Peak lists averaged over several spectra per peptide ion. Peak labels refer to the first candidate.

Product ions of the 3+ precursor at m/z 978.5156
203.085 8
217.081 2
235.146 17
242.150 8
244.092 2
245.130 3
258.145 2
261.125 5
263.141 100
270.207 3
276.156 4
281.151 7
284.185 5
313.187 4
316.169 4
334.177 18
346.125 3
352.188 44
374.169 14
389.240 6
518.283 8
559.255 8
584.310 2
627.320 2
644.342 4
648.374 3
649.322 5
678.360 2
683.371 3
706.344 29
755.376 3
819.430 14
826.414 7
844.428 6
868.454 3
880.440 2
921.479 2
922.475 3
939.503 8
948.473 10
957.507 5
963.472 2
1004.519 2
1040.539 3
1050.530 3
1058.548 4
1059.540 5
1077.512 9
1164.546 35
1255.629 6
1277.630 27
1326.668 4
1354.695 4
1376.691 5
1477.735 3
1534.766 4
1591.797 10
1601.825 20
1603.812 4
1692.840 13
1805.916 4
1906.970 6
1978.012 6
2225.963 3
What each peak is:
276.156: y2
389.240: y3
518.283: y4
649.322: y5
706.344: y6
819.430: y7
948.473: y8
1077.512: y9
1164.546: y10
1277.630: y11
1376.691: y12
1477.735: y13
1534.766: y14
1591.797: y15
1692.840: y16
1805.916: y17
1906.970: y18
1978.012: y19
258.145: y2-18
939.503: b8-17
203.085: int AM
217.081: int SE
242.150: int LQ
244.092: int QD
245.130: int ML
316.169: int AML
346.125: int SEE
374.169: int MEL
Likeliest peptide: RKAMLQDIATLTGGTVISEEIGMELEK 99%
Molecular formula: C125H217N33O43S2
Theoretical neutral mass: 2932.5249 Da
Matched intensity: 44%
From protein: Chaperonin GroEL (groEL, P0A6F5)
Position in protein: 285-311
Protein's organism: Escherichia coli
Order not shown by the fragments: R1-I8, E26-K27

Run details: The sample derives from Escherichia coli. Precursor fragmentation: HCD.